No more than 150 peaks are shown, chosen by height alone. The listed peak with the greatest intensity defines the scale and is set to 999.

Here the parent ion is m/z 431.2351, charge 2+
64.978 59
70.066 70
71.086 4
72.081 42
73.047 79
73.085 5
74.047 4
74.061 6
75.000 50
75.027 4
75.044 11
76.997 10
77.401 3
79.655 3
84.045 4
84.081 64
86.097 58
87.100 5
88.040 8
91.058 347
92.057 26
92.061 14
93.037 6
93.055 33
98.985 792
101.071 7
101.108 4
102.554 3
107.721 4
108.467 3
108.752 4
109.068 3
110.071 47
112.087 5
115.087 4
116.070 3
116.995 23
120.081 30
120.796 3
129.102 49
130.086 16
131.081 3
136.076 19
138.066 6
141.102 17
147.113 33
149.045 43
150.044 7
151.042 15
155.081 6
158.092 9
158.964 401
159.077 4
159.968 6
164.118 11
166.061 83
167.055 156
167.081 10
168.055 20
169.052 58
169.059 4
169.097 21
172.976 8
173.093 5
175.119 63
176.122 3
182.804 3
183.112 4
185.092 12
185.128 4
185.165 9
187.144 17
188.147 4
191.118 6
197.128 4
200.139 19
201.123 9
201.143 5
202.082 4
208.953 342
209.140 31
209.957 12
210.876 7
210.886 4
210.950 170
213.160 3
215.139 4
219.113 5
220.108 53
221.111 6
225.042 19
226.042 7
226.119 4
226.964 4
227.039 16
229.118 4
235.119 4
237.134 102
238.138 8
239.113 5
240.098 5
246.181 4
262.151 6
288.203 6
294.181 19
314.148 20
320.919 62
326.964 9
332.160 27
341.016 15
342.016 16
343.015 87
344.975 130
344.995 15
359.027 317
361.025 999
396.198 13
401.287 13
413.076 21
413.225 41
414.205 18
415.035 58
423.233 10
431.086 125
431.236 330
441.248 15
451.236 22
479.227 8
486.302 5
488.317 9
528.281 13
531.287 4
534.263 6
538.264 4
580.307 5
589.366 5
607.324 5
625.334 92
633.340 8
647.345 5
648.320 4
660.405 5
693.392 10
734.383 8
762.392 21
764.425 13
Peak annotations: y1 +K at 147.113; y2 +F at 294.181; y3 +F at 441.248; y4 +S at 528.281; y5 +P at 625.334; y6 +H at 762.392; b2 +VH at 237.134; y1-H2O at 129.102; y1-NH3 at 130.086; y5-H2O at 607.324; a2 at 209.140; precursor++ at 431.236; immonium P at 70.066; immonium V at 72.081; immonium K-NH3 at 84.081; immonium K at 101.108; immonium H at 110.071; immonium F at 120.081; immonium V M+1 at 73.085; b2 M+1 at 238.138
Proposed peptides:
1. VHPSFFK (fairly high, 90%)
Calculated mass: 860.4545 Da | Precursor mass error: +1.4 ppm | Bonds covered: 6 of 6 | Source protein: Uncharacterized protein (NVIE_005330, A0A060HDC1) | Species: Nitrososphaera viennensis | Stretches of unproven order: none

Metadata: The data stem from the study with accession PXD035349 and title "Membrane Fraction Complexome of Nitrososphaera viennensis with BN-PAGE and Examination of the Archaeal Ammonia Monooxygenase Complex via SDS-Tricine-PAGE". The analysed material came from Nitrososphaera viennensis EN76. Experimental condition: strain: EN76; material: membrane fraction; medium: freshwater medium with ammonium chloride and pyruvate; setting: continuous bioreactor culture; extract: n-dodecyl-beta-D-maltoside solubilised membrane proteins, gel bands. The proteins were cleaved with trypsin. These spectra were measured on Q Exactive HF. Peaks come from MaxQuant's processed lists, in which most multiply charged fragments are given as 1+.